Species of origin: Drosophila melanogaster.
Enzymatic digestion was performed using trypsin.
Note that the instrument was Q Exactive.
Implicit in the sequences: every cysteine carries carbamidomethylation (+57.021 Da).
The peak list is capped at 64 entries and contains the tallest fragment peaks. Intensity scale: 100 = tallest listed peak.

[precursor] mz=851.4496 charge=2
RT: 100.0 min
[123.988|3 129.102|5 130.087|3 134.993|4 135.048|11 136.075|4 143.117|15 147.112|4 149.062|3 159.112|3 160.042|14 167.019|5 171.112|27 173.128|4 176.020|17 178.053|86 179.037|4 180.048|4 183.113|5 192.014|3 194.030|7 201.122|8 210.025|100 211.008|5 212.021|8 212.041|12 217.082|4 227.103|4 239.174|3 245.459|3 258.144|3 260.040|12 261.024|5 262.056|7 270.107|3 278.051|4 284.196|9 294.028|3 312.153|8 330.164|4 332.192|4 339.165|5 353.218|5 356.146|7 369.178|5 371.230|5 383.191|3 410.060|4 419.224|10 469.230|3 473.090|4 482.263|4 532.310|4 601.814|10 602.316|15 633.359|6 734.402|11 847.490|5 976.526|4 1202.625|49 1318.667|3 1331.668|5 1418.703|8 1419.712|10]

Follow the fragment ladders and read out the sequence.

Precursor neutral mass is 1700.885 Da (m/z 851.4496, charge state 2+).

The y ladder begins at 19.018 (water plus a proton) and is read from the C-terminus:
y1 147.112: +128.094 = K
y3 332.192: +185.080 = possibly A + N, or G + Q
y4 419.224: +87.032 = S
y5 532.310: +113.086 = L/I
y6 633.359: +101.049 = T
y7 734.402: +101.043 = T
y8 847.490: +113.088 = L/I
y9 976.526: +129.036 = E
y11 1202.625: +226.099 = possibly E + P
y12 1331.668: +129.043 = E
y13 1418.703: +87.035 = S
Last y ion to whole peptide (MH+): 283.19 = a gap (residues unknown)

For the b series, read from the N-terminus and start from a proton (1.007):
b2 171.112: +170.105 = possibly A + V, or G + L/I
b3 284.196: +113.084 = L/I
b4 371.230: +87.034 = S

These steps get as far as {170.105}LSE{226.099}ELTTLS{185.080}K, leaving the gaps open. L is written for L/I.

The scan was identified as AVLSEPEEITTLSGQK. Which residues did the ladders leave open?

- AV: calculated 170.106, observed 170.105
- PE: calculated 226.095, observed 226.099
- GQ: calculated 185.080, observed 185.080
Calculated mass 1700.883 Da; observed 1700.885 Da.

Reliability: 99%
Interpreted peaks:
  1202.625 y11
  171.112 b2
  143.117 a2
  734.402 y7
  419.224 y4
  601.814 y11(2+)
  1419.712 y13 iso1
  284.196 b3
  312.153 internal-LSE-18
  1418.703 y13
  356.146 internal-EPE
  633.359 y6
  371.230 b4
  353.218 b4-18
  129.102 y1-18
  847.490 y8
  1331.668 y12
  532.310 y5
  332.192 y3
  147.112 y1
  482.263 b5-18
  976.526 y9
  330.164 internal-LSE
  469.230 internal-PEEI
  130.087 y1-17
  258.144 y2-17